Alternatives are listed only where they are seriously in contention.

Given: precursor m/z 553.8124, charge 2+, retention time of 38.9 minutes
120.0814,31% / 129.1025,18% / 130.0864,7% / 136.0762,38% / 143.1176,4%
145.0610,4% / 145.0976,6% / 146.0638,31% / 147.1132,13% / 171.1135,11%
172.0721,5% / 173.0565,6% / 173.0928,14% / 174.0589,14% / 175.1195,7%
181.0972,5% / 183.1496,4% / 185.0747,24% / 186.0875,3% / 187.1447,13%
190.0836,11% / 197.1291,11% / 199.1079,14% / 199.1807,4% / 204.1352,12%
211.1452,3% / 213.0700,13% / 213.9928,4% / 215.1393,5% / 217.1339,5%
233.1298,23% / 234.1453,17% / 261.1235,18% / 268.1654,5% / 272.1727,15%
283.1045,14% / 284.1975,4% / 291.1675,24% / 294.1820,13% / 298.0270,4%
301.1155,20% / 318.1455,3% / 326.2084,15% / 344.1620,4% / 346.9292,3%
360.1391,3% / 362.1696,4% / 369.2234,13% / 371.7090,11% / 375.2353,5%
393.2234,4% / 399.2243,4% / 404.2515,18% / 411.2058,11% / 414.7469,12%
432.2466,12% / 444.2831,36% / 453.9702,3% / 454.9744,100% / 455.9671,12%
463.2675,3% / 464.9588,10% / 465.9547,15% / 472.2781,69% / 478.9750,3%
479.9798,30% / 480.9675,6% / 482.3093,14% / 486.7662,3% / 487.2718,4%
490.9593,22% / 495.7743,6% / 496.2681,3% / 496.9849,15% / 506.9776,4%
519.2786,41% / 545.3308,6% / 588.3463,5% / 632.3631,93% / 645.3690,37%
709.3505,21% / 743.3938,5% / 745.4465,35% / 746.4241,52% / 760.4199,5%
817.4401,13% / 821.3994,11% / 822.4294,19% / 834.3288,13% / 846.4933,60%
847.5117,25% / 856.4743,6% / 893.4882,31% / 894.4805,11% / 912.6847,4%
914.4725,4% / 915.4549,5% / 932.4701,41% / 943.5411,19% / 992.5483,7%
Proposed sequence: YPTLSTPLSK 99%
Chemical formula: C51H83N11O16 | Error: +7.5 ppm | Matched intensity: 31% | Cleavages seen: 8 of 9
Peak labels:
129.10  y1-H2O
130.09  y1-NH3
136.08  Imm-Y
147.11  y1
233.13  a2
234.15  y2
261.12  b2
344.16  b3-H2O
362.17  b3
399.22  internal-PTLS
414.75  y8-H2O++
444.28  y4
463.27  y9-H2O++
472.28  y9++
545.33  y5
632.36  y6
745.45  y7
846.49  y8
943.54  y9

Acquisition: The sample derives from Homo sapiens. For these spectra the fragmentation method was HCD.